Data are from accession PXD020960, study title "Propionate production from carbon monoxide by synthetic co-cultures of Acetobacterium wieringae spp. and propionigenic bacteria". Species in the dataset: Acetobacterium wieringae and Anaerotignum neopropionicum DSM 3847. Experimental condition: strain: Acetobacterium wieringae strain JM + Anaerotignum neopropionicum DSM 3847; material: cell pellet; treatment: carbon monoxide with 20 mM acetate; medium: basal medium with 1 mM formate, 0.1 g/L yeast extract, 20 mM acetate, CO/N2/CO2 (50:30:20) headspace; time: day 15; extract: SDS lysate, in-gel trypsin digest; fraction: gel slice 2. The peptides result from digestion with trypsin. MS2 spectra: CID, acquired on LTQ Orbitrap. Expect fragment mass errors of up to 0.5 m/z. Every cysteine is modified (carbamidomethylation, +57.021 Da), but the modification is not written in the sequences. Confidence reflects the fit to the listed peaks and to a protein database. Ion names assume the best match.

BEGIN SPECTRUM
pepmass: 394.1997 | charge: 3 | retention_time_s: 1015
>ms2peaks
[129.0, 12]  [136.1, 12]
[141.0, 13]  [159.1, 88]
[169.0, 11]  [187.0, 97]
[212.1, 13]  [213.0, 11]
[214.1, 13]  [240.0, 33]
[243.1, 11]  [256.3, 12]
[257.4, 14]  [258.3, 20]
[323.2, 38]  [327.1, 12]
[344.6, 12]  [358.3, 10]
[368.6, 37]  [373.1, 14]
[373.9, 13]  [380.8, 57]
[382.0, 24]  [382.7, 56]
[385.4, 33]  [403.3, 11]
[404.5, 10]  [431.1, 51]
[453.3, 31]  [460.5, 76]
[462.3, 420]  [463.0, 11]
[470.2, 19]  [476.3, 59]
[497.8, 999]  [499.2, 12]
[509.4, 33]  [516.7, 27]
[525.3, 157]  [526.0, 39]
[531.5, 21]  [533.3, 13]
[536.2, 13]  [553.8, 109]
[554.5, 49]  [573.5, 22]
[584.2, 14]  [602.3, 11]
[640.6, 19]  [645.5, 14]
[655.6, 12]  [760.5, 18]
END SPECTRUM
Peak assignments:
323.2 y6²⁺
462.3 y8²⁺
497.8 y9²⁺
187.0 b2
453.3 y8-H2O²⁺
159.1 a2
Best match: DAAYDIEGAKK [99%]
Mods: none; Molecular formula: C51H81N13O19; Calculated mass: 1179.5772 Da; Bond coverage: 3 of 10; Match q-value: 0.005; Observed mass: 1179.577 Da